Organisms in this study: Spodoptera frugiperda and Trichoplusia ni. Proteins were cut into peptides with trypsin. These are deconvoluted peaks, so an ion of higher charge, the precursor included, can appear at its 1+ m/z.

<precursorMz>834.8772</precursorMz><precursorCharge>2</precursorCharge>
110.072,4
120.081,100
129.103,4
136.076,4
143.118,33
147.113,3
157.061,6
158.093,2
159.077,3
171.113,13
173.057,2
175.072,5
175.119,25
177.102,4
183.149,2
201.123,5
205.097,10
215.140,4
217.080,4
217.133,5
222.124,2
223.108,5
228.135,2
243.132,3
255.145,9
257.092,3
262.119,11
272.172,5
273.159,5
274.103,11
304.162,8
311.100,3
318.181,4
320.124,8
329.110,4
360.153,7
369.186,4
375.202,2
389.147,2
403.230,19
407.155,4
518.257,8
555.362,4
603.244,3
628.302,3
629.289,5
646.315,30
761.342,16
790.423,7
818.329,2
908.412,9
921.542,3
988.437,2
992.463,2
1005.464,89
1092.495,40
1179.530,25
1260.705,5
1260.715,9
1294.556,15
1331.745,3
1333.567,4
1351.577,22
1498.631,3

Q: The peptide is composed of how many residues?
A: Length: 15 residues.

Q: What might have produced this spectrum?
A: GIFGN[Deamidated]SSPFDQDVER
Reliability: confident, 99%

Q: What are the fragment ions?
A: 175.12: y1; 304.16: y2; 403.23: y3; 518.26: y4; 646.32: y5; 1005.46: y8; 1092.50: y9; 1179.53: y10; 1294.56: y11; 1351.58: y12; 1498.63: y13; 171.11: b2; 318.18: b3; 375.20: b4; 761.34: b8; 908.41: b9; 158.09: y1-NH3; 628.30: y5-H2O; 629.29: y5-NH3; 988.44: y8-NH3; 1333.57: y12-H2O; 143.12: a2; 157.06: int(SS-H2O); 173.06: int(GN[Deamidated]); 175.07: int(SS); 177.10: int(FG-CO); 205.10: int(FG); 320.12: int(FGN[Deamidated]); 360.15: int(PFD); 407.16: int(FGN[Deamidated]S); 603.24: int(PFDQD); 120.08: imm. F

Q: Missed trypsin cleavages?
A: Zero.